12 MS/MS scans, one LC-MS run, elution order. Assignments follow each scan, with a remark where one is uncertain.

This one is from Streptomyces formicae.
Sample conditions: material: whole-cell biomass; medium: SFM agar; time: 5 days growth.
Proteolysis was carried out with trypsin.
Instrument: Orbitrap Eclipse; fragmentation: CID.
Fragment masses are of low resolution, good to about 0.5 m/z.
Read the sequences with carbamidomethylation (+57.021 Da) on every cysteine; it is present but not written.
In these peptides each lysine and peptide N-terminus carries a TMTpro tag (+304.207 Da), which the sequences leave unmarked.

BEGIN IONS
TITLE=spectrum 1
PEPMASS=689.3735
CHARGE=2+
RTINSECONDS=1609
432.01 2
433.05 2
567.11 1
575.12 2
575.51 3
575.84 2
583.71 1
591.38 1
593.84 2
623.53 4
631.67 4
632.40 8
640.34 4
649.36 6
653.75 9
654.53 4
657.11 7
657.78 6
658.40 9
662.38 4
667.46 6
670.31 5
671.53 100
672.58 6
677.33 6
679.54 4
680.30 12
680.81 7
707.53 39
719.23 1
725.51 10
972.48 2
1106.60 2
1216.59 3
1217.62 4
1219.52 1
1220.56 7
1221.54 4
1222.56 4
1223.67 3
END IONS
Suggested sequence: TANQSTAQPR (prob. 0.90)
Chemical formula: C50[13C]7H97N17[15N]2O20
Precursor mass error: -0.6 ppm
Backbone bonds with an ion: 3 of 9
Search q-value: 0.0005
Taxon: Streptomyces formicae
Residues the ladder does not order: A2-N3, Q4-Q8, P9-R10
Fragment matches: 591.38 (b3), 680.30 (p-H2O^2), 972.48 (y9), 1106.60 (b8)

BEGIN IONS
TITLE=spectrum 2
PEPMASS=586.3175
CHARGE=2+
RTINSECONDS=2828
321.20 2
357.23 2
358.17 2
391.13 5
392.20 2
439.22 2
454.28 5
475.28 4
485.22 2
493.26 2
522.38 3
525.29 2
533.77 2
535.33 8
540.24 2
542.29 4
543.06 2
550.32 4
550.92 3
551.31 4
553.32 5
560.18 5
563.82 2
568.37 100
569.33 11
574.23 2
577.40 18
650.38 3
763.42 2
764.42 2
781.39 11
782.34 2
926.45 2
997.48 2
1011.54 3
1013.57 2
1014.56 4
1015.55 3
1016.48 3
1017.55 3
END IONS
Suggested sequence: SEELYAR (prob. 0.90)
Chemical formula: C45[13C]7H83N11[15N]2O17
Precursor mass error: -0.1 ppm
Backbone bonds with an ion: 3 of 6
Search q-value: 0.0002
Taxon: Streptomyces formicae
Residues the ladder does not order: S1-E3, L4-Y5
Fragment matches: 493.26 (a2), 522.38 (y4), 577.40 (p-H2O^2), 650.38 (b3), 926.45 (b5), 997.48 (b6)

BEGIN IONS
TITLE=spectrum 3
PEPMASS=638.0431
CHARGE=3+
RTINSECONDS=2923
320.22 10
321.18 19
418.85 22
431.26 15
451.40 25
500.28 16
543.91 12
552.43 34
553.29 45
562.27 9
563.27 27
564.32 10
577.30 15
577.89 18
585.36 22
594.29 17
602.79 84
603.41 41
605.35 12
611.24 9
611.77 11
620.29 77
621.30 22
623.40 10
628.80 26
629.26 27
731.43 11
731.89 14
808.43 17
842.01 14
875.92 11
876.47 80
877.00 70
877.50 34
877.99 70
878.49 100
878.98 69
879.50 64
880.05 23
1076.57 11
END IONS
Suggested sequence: KVYSTNCK (prob. 0.90)
Chemical formula: C66[13C]21H145N15[15N]6O23S
Precursor mass error: +0.3 ppm
Backbone bonds with an ion: 5 of 7
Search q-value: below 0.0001
Taxon: Streptomyces formicae
Residues the ladder does not order: K1-V2, T5-N6
Fragment matches: 418.85 (b2^2), 451.40 (y1), 500.28 (b3^2), 543.91 (b4^2), 585.36 (b5-H2O^2), 594.29 (b5^2 or y2-NH3), 611.24 (y2), 731.89 (b7^2), 808.43 (y4-H2O or a2), 1076.57 (y6)

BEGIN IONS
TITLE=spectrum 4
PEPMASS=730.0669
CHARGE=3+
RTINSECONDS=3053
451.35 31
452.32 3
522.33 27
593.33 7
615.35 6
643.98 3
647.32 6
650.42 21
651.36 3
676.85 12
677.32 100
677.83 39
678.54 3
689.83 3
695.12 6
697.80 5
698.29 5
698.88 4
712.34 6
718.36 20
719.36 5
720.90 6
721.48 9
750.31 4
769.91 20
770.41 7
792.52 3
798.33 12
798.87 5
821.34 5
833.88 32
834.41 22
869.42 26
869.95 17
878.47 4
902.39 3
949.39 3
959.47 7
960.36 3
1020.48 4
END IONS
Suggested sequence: AAAEAPSGPPGDAAAGAAK (prob. 0.99)
Chemical formula: C82[13C]14H156N22[15N]4O31
Precursor mass error: +0.4 ppm
Backbone bonds with an ion: 10 of 18
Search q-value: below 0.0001
Taxon: Streptomyces formicae
Residues the ladder does not order: A1-E4, P6-S7, P9-A13
Fragment matches: 451.35 (y1), 452.32 (y1+i), 522.33 (y2), 593.33 (y3), 615.35 (y11^2), 643.98 (y12^2), 647.32 (b4), 650.42 (y4), 651.36 (y4+i), 689.83 (b13-H2O^2), 718.36 (b5), 719.36 (b5+i), 721.48 (y5), 769.91 (b15^2), 792.52 (y6), 798.33 (b16^2), 833.88 (b17^2), 869.42 (b18^2), 902.39 (b7), 959.47 (b8), 960.36 (b8+i)

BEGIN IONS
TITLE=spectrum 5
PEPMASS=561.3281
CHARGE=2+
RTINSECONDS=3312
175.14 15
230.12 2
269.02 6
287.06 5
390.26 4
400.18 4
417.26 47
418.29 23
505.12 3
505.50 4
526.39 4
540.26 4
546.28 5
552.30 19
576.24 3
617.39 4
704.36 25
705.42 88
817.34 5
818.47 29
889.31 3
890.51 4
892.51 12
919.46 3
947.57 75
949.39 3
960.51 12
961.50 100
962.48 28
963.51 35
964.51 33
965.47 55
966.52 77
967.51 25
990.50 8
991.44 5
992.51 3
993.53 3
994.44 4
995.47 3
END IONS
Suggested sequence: LSAEIER (prob. 0.99)
Chemical formula: C42[13C]7H85N11[15N]2O16
Precursor mass error: +0.3 ppm
Backbone bonds with an ion: 6 of 6
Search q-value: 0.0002
Taxon: Streptomyces formicae
Residues the ladder does not order: none
Fragment matches: 175.14 (y1), 287.06 (y2-NH3), 390.26 (a1), 400.18 (y3-NH3), 417.26 (y3), 418.29 (b1), 546.28 (y4), 552.30 (p-H2O^2), 576.24 (b3), 617.39 (y5), 704.36 (y6), 705.42 (b4), 818.47 (b5), 919.46 (a6), 947.57 (b6)

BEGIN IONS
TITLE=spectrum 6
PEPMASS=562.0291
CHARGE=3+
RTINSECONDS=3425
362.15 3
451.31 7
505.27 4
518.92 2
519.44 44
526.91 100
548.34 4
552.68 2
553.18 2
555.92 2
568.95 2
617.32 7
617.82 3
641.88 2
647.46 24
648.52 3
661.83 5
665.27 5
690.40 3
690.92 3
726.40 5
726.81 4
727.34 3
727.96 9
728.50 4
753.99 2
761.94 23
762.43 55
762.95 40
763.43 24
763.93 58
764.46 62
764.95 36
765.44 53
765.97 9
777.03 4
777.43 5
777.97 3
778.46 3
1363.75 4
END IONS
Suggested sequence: GWGKPVK (prob. 0.90)
Chemical formula: C61[13C]21H133N13[15N]6O17
Precursor mass error: +0.1 ppm
Backbone bonds with an ion: 4 of 6
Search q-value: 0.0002
Taxon: Streptomyces formicae
Residues the ladder does not order: G3-K4, P5-V6
Fragment matches: 362.15 (b1), 451.31 (y1), 519.44 (b4^2), 548.34 (b2), 568.95 (y5^2), 617.32 (b6^2), 647.46 (y3), 648.52 (y3+i), 661.83 (y6^2)

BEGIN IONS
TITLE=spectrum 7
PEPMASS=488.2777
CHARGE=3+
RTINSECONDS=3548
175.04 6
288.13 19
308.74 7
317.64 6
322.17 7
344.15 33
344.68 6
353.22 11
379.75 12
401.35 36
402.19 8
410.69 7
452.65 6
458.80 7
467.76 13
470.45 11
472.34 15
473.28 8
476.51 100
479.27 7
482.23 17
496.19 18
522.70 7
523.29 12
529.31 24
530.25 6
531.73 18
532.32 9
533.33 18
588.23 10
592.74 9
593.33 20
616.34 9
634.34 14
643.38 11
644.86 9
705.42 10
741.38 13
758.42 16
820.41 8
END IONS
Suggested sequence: VETADNGALLR (prob. 0.99)
Chemical formula: C56[13C]7H108N16[15N]2O21
Precursor mass error: +0.1 ppm
Backbone bonds with an ion: 9 of 10
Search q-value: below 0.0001
Taxon: Streptomyces formicae
Residues the ladder does not order: V1-E2
Fragment matches: 175.04 (y1), 288.13 (y2), 322.17 (y6^2), 353.22 (b4^2), 379.75 (y7^2), 401.35 (y3), 402.19 (y3+i), 410.69 (b5^2), 458.80 (b6-H2O^2), 467.76 (b6^2), 472.34 (y4), 482.23 (p-H2O^3), 496.19 (b7^2), 522.70 (b8-H2O^2), 529.31 (y5), 531.73 (b8^2), 533.33 (b2), 588.23 (b9^2), 616.34 (b3-H2O), 634.34 (b3), 643.38 (y6), 644.86 (b10^2), 705.42 (b4), 741.38 (y7-NH3), 758.42 (y7), 820.41 (b5)

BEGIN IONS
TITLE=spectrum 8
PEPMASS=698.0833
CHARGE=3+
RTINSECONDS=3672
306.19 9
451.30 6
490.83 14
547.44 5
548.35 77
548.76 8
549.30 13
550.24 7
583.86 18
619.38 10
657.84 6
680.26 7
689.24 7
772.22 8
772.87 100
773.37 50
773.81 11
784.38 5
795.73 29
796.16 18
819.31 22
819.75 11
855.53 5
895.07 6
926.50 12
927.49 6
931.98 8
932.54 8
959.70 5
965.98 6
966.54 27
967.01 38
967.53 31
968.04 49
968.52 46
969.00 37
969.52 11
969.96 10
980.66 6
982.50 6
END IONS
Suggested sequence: SSAYAAAWKPK (prob. 0.99)
Chemical formula: C79[13C]21H157N17[15N]6O24
Precursor mass error: -0.8 ppm
Backbone bonds with an ion: 6 of 10
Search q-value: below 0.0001
Taxon: Streptomyces formicae
Residues the ladder does not order: S1-A3, Y4-A5, P10-K11
Fragment matches: 490.83 (y3^2), 548.35 (y2), 583.86 (y4^2), 619.38 (y5^2), 772.22 (y8^2), 772.87 (b9^2), 784.38 (b5), 855.53 (b6), 926.50 (b7), 927.49 (b7+i), 980.66 (y3)

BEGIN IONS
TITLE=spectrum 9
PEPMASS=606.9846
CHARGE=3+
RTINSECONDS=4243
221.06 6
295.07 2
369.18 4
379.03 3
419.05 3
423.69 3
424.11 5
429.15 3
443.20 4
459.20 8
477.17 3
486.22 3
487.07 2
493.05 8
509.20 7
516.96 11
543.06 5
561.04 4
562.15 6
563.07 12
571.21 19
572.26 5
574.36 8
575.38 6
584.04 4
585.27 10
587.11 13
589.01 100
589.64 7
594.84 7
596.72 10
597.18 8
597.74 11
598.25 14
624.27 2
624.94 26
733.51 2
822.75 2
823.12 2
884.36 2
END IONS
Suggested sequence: EGEILADDTPDALR (prob. 0.55)
Fragment matches: 516.96 (b7^2), 571.21 (y5), 572.26 (y5+i), 574.36 (b8^2), 624.94 (b9^2), 733.51 (b4), 823.12 (b13^2)

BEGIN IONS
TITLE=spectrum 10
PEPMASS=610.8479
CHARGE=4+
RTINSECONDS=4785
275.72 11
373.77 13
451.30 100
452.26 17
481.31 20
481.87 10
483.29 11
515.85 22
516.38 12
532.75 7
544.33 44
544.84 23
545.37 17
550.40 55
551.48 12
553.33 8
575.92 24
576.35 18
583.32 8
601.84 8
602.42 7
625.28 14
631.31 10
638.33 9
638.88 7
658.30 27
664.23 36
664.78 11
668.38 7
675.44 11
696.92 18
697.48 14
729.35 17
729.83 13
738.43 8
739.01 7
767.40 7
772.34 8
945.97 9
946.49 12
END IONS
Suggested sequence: AVTVAQSSGIGTVGDGWVK (prob. 0.99)
Chemical formula: C96[13C]14H180N24[15N]4O33
Precursor mass error: +0.3 ppm
Backbone bonds with an ion: 10 of 18
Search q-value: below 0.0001
Taxon: Streptomyces formicae
Residues the ladder does not order: A1-T3, A5-S8, I10-G11, D15-W17
Fragment matches: 275.72 (y2^2), 451.30 (y1), 452.26 (y1+i), 483.29 (y6^2), 532.75 (y7^2), 544.33 (b9-H2O^2), 550.40 (y2), 551.48 (y2+i), 553.33 (b9^2), 576.35 (b3), 583.32 (y8^2), 638.33 (b11^2), 668.38 (y10^2), 675.44 (b4), 696.92 (y11^2), 738.43 (b13^2), 767.40 (b14^2), 946.49 (b17^2)

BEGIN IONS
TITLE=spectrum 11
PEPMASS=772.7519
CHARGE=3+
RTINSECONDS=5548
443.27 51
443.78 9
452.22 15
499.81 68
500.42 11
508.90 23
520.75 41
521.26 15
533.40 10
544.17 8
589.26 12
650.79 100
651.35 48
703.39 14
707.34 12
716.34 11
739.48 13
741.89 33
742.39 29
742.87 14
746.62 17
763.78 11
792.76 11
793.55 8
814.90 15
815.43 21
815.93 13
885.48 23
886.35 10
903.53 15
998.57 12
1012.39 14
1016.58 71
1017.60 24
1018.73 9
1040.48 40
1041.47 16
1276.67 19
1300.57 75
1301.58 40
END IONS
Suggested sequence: VALDVTLPYPGPLDEAGER (prob. 0.90)
Chemical formula: C98[13C]7H167N23[15N]2O33
Precursor mass error: +0.2 ppm
Backbone bonds with an ion: 5 of 18
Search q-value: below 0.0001
Taxon: Streptomyces formicae
Residues the ladder does not order: V1-D4, V5-T6, P8-Y9, P10-G11, P12-R19
Fragment matches: 443.78 (y8^2), 452.22 (b6^2), 508.90 (b7^2), 520.75 (y10^2), 544.17 (y5-NH3), 650.79 (y12^2), 703.39 (b4), 707.34 (y13^2), 716.34 (b11^2), 885.48 (b6-H2O), 886.35 (y8), 903.53 (b6), 998.57 (b7-H2O), 1016.58 (b7), 1017.60 (b7+i), 1040.48 (y10), 1041.47 (y10+i), 1276.67 (b9), 1300.57 (y12), 1301.58 (y12+i)

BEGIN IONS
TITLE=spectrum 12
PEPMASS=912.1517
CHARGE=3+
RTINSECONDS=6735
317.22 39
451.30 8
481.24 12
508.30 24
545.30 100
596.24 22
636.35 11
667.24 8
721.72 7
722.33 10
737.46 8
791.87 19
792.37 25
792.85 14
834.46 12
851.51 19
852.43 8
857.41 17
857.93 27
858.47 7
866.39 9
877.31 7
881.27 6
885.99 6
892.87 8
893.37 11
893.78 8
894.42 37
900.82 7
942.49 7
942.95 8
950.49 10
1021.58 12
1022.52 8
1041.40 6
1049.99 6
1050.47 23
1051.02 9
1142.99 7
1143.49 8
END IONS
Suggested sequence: TTTGTDFDLDASAIAVNTQGK (prob. 0.90)
Chemical formula: C105[13C]14H194N26[15N]4O42
Precursor mass error: +0.5 ppm
Backbone bonds with an ion: 9 of 20
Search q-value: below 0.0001
Taxon: Streptomyces formicae
Residues the ladder does not order: T1-D8, L9-A11, S12-I14
Fragment matches: 451.30 (y1), 508.30 (y2), 636.35 (y3), 722.33 (b11^2), 737.46 (y4), 791.87 (b13-H2O^2), 834.46 (y5-NH3), 851.51 (y5), 852.43 (y5+i), 857.41 (b14^2), 893.37 (b15^2), 942.95 (b16^2), 950.49 (y6), 1021.58 (y7), 1022.52 (y7+i), 1050.47 (b18^2), 1142.99 (b20^2), 1143.49 (b8)